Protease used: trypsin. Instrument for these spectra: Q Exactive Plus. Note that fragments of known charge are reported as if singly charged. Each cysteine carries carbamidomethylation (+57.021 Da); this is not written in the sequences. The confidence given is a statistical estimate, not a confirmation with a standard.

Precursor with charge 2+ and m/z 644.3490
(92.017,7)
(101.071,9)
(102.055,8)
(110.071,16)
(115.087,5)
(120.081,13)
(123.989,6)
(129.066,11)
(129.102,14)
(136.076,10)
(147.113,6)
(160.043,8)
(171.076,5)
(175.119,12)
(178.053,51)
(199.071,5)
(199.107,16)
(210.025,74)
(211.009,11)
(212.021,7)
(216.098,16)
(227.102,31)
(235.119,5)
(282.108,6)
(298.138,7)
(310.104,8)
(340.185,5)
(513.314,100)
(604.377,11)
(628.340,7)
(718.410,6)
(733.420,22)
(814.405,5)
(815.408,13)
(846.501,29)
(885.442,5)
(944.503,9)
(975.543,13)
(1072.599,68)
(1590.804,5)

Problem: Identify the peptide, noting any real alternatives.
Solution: TNPEIQ[Deamidated]STLRK
Probability correct: 99%
Other contenders: none

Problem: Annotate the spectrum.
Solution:
102.055	immonium E
129.102	y1-H2O
147.113	y1
199.071	b2-NH3
216.098	b2
340.185	int(PEI)
604.377	y5
733.420	y6
846.501	y7
975.543	y8
1072.599	y9

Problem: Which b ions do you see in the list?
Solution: b2.

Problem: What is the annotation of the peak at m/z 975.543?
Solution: The signal at m/z 975.543 is annotated y8: the last 8 residues (EIQSTLRK), charge 1+.

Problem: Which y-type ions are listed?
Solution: y1, y5, y6, y7, y8 and y9.